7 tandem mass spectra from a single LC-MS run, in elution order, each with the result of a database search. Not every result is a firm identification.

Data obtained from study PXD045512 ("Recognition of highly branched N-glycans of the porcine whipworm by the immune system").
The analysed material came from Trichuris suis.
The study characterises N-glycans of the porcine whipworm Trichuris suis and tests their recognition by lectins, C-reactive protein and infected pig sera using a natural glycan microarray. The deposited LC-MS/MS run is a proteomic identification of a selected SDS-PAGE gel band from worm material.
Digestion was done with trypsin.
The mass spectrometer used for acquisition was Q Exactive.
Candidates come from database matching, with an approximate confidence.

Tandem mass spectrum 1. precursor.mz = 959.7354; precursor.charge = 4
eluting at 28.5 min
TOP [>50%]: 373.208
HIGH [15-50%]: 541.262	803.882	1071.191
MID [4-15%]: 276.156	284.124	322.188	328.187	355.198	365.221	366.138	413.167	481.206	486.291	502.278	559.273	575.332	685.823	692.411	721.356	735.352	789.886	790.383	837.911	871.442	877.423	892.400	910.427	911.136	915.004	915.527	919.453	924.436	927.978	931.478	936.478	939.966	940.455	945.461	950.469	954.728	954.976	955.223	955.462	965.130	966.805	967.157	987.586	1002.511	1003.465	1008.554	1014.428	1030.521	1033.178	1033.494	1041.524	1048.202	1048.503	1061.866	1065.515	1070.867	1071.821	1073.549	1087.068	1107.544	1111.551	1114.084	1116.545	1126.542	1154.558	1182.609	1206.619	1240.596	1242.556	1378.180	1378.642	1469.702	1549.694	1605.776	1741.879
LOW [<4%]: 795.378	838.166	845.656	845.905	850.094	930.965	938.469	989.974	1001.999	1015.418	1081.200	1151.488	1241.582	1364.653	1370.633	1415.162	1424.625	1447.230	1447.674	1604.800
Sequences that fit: {"DLVKHVEDHC[Carbamidomethyl]HVHPDADGYRPPVATPPGIHIPEK via the M+3 peak": "90%"}
Modified residues: carbamidomethylation on C10
Ions assigned: y2 276.156, y3 373.208, y4 486.291, y17^2 915.004, y21^2 1114.084, y22^2 1182.609, y30^3 1126.542, b3 328.187, b6 692.411, b8 936.478, b9 1073.549, b11 1370.633, b11^2 685.823, b12 1469.702, b12^2 735.352, b13^2 803.882, b28^3 1033.178, b29^2 1605.776, b29^3 1070.867, b30^3 1116.545, y3-H2O 355.198, b5-H2O 575.332, b8-NH3 919.453, b13-NH3^2 795.378, b24-NH3^2 1364.653, b25-NH3^2 1415.162, precursor-NH3^4 954.728, internal PDA 284.124, internal PPVA 365.221, internal HVED 481.206, internal PPGIH 502.278, precursor-NH3^4 isotope 954.976, precursor-NH3^4 2nd isotope 955.223

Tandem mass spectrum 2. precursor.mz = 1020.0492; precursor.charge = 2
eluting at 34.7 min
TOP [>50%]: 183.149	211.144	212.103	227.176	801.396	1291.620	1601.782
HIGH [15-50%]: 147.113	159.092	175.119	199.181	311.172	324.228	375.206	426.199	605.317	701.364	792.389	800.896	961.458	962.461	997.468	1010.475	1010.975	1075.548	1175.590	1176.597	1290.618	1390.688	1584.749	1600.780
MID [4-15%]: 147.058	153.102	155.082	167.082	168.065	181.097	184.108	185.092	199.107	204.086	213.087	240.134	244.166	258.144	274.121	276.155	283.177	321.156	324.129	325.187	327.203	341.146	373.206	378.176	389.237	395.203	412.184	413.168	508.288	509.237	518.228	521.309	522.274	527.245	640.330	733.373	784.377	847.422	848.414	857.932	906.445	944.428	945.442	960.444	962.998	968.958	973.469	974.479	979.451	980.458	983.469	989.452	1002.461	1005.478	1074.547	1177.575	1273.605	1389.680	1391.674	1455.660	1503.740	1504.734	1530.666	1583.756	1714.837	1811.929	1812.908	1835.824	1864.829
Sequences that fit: {"ILPLPN[Deamidated]VDTINNQSELEK via the M+1 peak": "85%", "ILPLPNVDTINNQSELEK via the M+2 peak": "5%"}
The 1 Da shift has two readings: isotope or deamidation.
Modified residues: deamidation on N6
Ions assigned for the leading candidate: y1 147.113, y2 276.155, y3 389.237, y5 605.317, y6 733.373, y7 847.422, y8 961.458, y9 1074.547, y10 1175.590, y11 1290.618, y12 1389.680, y13 1504.734, y14 1601.782, y14^2 801.396, y15 1714.837, y15^2 857.932, y16 1811.929, y16^2 906.445, y17^2 962.998, b2 227.176, b3 324.228, y2-H2O 258.144, y8-NH3 944.428, y11-NH3 1273.605, y14-H2O 1583.756, y14-NH3 1584.749, y14-H2O^2 792.389, a2 199.181, y8 isotope 962.461, y9 isotope 1075.548, y10 isotope 1176.597, y11 isotope 1291.620, y12 isotope 1390.688

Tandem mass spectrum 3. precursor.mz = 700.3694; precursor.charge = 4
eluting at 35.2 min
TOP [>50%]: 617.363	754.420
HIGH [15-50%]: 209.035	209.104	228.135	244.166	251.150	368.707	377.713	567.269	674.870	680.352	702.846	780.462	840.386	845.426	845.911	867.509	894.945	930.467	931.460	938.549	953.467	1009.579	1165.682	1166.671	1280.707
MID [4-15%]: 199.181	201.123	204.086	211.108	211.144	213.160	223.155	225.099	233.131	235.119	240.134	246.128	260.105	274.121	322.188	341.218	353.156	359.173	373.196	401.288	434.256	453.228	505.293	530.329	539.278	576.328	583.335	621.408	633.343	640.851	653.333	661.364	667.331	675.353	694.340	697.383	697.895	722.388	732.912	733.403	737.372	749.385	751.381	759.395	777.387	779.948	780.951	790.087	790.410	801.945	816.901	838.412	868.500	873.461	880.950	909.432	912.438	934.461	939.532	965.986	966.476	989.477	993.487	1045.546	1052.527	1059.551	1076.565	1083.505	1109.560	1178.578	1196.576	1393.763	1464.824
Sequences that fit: {"INMAHLC[Carbamidomethyl]IVGSHAIN[Deamidated]GVAALHSEILR via the M+1 peak": "90%"}
Modified residues: carbamidomethylation on C7 and deamidation on N15
Ions assigned: y3 401.288, y4 530.329, y5 617.363, y6 754.420, y6^2 377.713, y7 867.509, y7^2 434.256, y8 938.549, y9 1009.579, y9^2 505.293, y11 1165.682, y11^2 583.335, y12 1280.707, y12^2 640.851, y13 1393.763, y13^2 697.383, y14 1464.824, y14^2 732.912, y17^2 873.461, y20^2 1059.551, y22^3 790.087, b2 228.135, b3 359.173, b5 567.269, b6 680.352, b7 840.386, b8 953.467, b9 1052.527, b10 1109.560, b11 1196.576, b12^2 667.331, b13^2 702.846, b14^2 759.395, b15^2 816.901, b16^2 845.426, b17^2 894.945, b18^2 930.467, b19^2 965.986, y6-H2O^2 368.707, b2-NH3 211.108, b11-H2O 1178.578, b13-NH3^2 694.340, a5 539.278, internal AH 209.104, internal IV 213.160, internal HL-CO 223.155, internal SH 225.099, internal LC[Carbamidomethyl]-CO 246.128, internal HL 251.150, internal LC[Carbamidomethyl] 274.121, internal AHL 322.188, internal GSHA 353.156, internal MAHL 453.228

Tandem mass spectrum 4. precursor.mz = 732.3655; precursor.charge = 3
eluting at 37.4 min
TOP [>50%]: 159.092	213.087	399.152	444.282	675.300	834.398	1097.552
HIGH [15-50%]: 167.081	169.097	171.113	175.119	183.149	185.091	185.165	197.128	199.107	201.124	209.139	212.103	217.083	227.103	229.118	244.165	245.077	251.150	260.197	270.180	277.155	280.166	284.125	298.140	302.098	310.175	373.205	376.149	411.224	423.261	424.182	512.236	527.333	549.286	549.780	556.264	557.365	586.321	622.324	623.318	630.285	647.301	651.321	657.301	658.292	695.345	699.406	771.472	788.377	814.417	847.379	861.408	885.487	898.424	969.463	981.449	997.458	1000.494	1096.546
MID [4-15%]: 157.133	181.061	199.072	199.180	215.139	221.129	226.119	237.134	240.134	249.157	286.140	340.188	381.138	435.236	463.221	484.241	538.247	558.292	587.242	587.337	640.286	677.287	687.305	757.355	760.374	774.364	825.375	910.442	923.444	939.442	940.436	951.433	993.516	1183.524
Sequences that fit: {"APEIPNPDYVPDAN[Deamidated]LYIYK via the M+2 peak": "90%"}
Modified residues: deamidation on N14 | From protein: Calreticulin (M513_10576, A0A085LUB9) | Species: Trichuris suis
Ions assigned: y2 310.175, y3 423.261, y4 586.321, y5 699.406, y7 885.487, y8 1000.494, y9 1097.552, y9^2 549.286, b2 169.097, b3 298.140, b4 411.224, b6 622.324, b8 834.398, b9 997.458, b10 1096.546, a9 969.463, internal PDA 284.125, internal DAN[Deamidated] 302.098, internal PEI 340.188, internal PDY 376.149, internal PDAN[Deamidated] 399.152, internal PNPD 424.182, internal AN[Deamidated]LY 463.221, internal PDAN[Deamidated]L 512.236, internal PDAN[Deamidated]LY 675.300

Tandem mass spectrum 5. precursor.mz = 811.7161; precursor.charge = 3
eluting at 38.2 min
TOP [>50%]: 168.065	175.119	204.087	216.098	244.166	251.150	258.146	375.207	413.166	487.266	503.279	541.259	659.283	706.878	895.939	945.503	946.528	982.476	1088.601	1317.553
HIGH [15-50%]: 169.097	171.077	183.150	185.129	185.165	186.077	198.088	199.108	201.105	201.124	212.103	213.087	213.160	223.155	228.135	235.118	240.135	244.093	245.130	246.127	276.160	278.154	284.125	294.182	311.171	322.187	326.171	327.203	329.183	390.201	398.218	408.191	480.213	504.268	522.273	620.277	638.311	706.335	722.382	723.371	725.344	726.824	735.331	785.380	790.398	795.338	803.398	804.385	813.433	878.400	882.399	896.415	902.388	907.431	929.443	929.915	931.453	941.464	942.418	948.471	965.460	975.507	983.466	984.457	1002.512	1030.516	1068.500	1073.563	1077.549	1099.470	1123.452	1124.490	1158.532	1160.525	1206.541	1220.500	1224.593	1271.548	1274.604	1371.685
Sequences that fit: {"NTIFTNVAETADGGVFWEGM[Oxidation]EK via the M+1 peak": "70%"}
Ions assigned: y2 276.160, y3^2 212.103, y4 480.213, y6 795.338, y7 942.418, b2 216.098, b3 329.183, b7 790.398, y2-H2O 258.146, y11-CH4SO 1206.541, b2-H2O 198.088, b3-H2O 311.171

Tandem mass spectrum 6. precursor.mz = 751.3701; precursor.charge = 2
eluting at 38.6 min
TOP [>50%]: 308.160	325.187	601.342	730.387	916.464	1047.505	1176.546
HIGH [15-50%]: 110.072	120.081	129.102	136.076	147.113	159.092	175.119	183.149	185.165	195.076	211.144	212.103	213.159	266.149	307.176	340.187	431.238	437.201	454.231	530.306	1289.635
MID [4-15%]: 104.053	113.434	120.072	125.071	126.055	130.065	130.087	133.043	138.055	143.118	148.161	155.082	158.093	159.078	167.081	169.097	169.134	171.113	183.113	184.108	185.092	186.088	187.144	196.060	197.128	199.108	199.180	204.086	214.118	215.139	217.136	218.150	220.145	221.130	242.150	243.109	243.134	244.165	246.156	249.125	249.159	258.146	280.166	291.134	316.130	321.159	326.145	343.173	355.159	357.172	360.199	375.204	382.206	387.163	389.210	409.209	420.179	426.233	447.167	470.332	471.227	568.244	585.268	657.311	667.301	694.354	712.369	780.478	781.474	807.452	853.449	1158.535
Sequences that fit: {"NPLEMWQ[Deamidated]AVANAR via the M+1 peak": "90%"}
Modified residues: deamidation on Q7
Ions assigned: y1 175.119, y2 246.156, y3 360.199, y4 431.238, y5 530.306, y6 601.342, y7 730.387, y8 916.464, y9 1047.505, y10 1176.546, y11 1289.635, b2 212.103, b3 325.187, b4 454.231, b5 585.268, y1-NH3 158.093, y3-NH3 343.173, y10-H2O 1158.535, b2-NH3 195.076, b3-H2O 307.176, b3-NH3 308.160, b4-NH3 437.201, b5-NH3 568.244, a2 184.108, a4 426.233, internal AV-CO 143.118, internal AV 171.113, internal PL-CO 183.149, internal AN 186.088, internal PL 211.144, internal LE-CO 215.139, internal AVA 242.150, internal LE 243.134, internal WQ[Deamidated] 316.130, internal PLE 340.187, internal EMW 447.167, internal PLEM 471.227, internal PLEMW 657.311, imm M 104.053, imm W 159.092

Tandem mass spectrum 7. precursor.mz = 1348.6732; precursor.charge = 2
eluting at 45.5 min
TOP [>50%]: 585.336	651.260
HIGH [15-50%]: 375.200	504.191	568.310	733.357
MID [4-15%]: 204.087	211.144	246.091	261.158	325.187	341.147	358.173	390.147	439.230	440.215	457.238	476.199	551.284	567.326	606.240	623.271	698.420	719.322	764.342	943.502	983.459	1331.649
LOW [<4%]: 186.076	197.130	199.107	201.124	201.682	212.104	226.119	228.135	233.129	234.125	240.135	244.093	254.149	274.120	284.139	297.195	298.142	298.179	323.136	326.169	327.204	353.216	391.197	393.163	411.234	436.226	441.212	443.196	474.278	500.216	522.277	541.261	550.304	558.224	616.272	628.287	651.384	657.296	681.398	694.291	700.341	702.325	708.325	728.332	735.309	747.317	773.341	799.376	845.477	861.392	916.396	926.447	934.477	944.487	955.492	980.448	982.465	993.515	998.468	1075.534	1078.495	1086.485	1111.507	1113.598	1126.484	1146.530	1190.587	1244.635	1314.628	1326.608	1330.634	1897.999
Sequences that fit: {"APALC[Carbamidomethyl]DVAPTVLDQMGLPIPAEMTGK via the M+1 peak": "50%", "APALC[Carbamidomethyl]DVAPTVLDQ[Deamidated]MGLPIPAEMTGK": "5%"}
The 1 Da shift has two readings: isotope or deamidation.
Ions assigned for the leading candidate: y4 436.226, y7 733.357, y9 943.502, y11 1113.598, y12 1244.635, y18 1897.999, b3 240.135, b4 353.216, b6 628.287, y9-NH3 926.447